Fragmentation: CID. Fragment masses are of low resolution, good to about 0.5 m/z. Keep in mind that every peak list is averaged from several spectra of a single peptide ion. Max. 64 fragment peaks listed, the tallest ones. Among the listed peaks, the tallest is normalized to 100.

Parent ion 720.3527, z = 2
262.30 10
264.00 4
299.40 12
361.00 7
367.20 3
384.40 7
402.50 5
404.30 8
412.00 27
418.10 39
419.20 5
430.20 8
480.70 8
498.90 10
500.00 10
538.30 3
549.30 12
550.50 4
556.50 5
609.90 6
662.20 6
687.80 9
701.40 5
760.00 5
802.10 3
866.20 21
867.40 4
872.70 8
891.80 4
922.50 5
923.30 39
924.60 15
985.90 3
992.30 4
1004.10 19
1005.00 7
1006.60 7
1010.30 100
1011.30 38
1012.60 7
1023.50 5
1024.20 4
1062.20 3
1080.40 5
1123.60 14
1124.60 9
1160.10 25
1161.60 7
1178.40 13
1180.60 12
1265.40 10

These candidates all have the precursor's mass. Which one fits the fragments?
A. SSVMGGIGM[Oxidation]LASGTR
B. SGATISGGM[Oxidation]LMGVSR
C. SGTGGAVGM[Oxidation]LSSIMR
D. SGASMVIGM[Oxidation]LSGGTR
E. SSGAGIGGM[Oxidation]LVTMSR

Final answer: B, SGATISGGM[Oxidation]LMGVSR.

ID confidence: 99%
Fragment assignments:
m/z 262.30: y2
m/z 361.00: y3
m/z 418.10: y4
m/z 549.30: y5
m/z 662.20: y6
m/z 866.20: y8
m/z 923.30: y9
m/z 1010.30: y10
m/z 1123.60: y11
m/z 430.20: b5
m/z 1178.40: b13
m/z 1265.40: b14
m/z 992.30: y10-18
m/z 412.00: b5-18
m/z 419.20: y4 13C
m/z 1011.30: y10 13C
m/z 1124.60: y11 13C